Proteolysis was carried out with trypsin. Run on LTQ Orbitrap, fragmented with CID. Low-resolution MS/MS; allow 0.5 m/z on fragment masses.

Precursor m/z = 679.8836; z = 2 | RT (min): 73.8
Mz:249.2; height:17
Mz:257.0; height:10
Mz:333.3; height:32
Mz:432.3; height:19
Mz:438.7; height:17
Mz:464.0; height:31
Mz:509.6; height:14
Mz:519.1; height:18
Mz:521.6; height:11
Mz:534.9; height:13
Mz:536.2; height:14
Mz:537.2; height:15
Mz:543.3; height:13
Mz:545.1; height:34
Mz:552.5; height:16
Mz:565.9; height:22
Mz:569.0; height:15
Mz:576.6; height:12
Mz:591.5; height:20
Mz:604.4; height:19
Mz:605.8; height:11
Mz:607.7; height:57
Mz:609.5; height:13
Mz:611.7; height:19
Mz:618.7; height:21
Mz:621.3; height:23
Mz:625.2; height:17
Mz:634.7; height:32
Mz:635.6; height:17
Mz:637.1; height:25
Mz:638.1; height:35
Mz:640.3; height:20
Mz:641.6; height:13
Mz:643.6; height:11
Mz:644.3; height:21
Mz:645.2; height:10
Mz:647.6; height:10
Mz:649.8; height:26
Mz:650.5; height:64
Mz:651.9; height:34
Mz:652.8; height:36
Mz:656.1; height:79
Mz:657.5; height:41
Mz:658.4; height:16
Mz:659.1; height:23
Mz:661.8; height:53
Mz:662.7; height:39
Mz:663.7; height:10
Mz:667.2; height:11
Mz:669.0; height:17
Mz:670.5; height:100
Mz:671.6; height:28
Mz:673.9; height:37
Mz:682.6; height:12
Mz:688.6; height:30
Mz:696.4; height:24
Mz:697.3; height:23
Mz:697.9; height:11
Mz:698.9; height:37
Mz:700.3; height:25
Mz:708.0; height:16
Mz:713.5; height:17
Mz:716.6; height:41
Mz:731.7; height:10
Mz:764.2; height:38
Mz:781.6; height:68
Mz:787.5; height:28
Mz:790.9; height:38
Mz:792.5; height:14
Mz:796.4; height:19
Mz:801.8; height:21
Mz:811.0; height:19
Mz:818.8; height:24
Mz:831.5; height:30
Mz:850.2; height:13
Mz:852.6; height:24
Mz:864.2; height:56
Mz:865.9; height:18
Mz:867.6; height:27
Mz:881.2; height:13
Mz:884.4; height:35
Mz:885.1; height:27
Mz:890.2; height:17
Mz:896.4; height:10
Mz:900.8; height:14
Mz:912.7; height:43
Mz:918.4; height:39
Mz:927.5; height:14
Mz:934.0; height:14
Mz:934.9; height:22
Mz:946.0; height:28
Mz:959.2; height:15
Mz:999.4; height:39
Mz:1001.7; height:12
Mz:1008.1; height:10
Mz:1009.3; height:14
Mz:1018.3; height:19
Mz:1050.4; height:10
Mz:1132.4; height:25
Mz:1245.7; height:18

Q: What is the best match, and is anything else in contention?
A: IITLSDGNIVGTR - 0.99

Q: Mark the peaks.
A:
670.5 precursor-H2O++
716.6 y7
918.4 y9
333.3 y3
831.5 y8
700.3 b7
796.4 b8-H2O
432.3 y4
1245.7 y12
927.5 b9
643.6 b6

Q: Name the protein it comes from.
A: ABC transporter ATP-binding protein (CPZ25_001395, A0A4P9C3X6), residues 216 to 228.

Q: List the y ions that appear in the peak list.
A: y3, y4, y7, y8, y9 and y12.

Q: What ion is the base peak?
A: The identity of the m/z 670.5 peak is precursor-H2O++: the whole peptide after loss of water.